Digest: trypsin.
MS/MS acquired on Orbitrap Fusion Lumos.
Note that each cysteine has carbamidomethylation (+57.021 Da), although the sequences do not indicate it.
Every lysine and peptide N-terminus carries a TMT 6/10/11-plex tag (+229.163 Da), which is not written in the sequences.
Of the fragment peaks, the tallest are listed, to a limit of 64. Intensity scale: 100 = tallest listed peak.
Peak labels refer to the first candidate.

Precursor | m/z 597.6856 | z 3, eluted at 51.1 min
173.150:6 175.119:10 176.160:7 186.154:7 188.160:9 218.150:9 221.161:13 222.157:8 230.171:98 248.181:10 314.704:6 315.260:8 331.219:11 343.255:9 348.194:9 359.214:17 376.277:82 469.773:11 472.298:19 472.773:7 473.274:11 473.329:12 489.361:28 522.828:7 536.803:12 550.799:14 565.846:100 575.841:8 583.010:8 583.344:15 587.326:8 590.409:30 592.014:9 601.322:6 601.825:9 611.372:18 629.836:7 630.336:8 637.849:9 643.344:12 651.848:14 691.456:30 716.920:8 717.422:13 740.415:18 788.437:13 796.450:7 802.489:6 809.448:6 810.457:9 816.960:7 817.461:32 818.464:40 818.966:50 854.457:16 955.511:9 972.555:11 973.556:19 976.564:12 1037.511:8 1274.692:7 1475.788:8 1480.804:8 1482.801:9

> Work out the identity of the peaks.
* 376.277 = y1
* 489.361 = y2
* 590.409 = y3
* 691.456 = y4
* 716.920 = y10^2
* 359.214 = b1
* 472.298 = b2
* 314.704 = b3^2
* 550.799 = b7^2
* 601.322 = b8^2
* 651.848 = b9^2
* 802.489 = y5-NH3
* 611.372 = b3-NH3
* 740.415 = b4-NH3
* 854.457 = b5-NH3
* 955.511 = b6-NH3
* 331.219 = a1
* 592.014 = p-NH3^3
* 230.171 = intact tag
* 601.825 = b8^2 iso1
* 717.422 = y10^2 iso1

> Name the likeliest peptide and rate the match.
ELRENTQTTIK - 99%

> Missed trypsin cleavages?
1 (after R3).

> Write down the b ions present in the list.
b1, b2, b3, b7, b8 and b9.

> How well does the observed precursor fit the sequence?
Error +2.6 ppm vs. calculated m/z 597.6841.

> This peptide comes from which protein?
Heterogeneous nuclear ribonucleoprotein K (Hnrnpk, P61979), residues 169 to 179.